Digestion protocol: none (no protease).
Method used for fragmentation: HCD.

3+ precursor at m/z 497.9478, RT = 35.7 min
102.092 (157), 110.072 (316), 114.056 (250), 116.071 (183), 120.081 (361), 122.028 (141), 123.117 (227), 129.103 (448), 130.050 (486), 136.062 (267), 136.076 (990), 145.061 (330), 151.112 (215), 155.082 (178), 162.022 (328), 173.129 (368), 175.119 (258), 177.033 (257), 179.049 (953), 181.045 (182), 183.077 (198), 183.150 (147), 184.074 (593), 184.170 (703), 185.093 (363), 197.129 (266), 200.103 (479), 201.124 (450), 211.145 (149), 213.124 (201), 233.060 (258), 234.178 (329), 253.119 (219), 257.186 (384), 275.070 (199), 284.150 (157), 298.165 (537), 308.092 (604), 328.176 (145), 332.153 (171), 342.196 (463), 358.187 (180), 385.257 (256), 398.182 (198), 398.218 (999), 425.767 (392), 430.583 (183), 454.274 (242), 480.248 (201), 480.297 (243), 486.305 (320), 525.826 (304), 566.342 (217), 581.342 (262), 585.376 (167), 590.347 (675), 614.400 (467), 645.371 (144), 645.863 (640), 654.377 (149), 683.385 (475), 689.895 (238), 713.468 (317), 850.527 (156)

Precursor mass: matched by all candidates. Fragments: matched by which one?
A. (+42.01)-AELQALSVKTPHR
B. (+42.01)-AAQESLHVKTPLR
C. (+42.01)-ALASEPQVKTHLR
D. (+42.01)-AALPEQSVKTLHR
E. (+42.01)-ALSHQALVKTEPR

Answer B: (+42.01)-AAQESLHVKTPLR. b and y ions that find a matching peak: 3 for A, 13 for B, 3 for C, 5 for D and 3 for E.

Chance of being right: 0.99
Fragment annotation:
  175.119 y1 +R
  385.257 y3 +PL
  486.305 y4 +T
  614.400 y5 +K
  713.468 y6 +V
  850.527 y7 +H
  425.767 y7 2+
  525.826 y9 2+ +SL
  590.347 y10 2+ +E
  654.377 y11 2+ +Q
  689.895 y12 2+ +A
  114.056 b1 +(+42.01)-A
  185.093 b2 +A
  581.342 y10-H2O 2+
  645.371 y11-H2O 2+
  645.863 y11-NH3 2+
  110.072 Imm-H